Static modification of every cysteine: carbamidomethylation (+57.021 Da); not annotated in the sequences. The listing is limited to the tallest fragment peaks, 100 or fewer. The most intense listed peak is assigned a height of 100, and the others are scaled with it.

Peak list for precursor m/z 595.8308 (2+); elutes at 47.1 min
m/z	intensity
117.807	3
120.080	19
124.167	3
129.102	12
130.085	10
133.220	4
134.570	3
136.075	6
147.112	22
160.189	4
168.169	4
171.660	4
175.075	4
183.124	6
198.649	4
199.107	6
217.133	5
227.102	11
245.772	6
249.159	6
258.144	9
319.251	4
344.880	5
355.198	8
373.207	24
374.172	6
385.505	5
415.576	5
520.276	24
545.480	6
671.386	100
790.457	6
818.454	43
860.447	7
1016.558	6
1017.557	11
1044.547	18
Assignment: (+26.02)-RFLIDFPEK
Reliability: 80%
Neutral mass: 1189.647 Da
Assignments: 671.386 [b5], 818.454 [b6], 373.207 [y3], 520.276 [y4], 147.112 [y1], 120.080 [imm. F], 1044.547 [b8], 129.102 [y1-H2O], 227.102 [int(PE)], 130.085 [y1-NH3], 258.144 [y2-H2O], 355.198 [y3-H2O], 1016.558 [a8], 374.172 [int(FPE)], 790.457 [a6], 183.124 [b1], 199.107 [int(PE-CO)]

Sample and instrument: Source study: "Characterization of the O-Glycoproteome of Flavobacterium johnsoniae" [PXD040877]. The biological source of the sample is Flavobacterium johnsoniae UW101. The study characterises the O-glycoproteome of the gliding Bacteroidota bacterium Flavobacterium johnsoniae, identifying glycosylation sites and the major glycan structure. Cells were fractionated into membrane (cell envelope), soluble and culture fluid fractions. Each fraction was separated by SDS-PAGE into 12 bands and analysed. The sample: strain: UW101; extract: SDS-PAGE gel bands, trypsin digest. Cleavage enzyme: trypsin. Mass spectrometer: Orbitrap Fusion Lumos.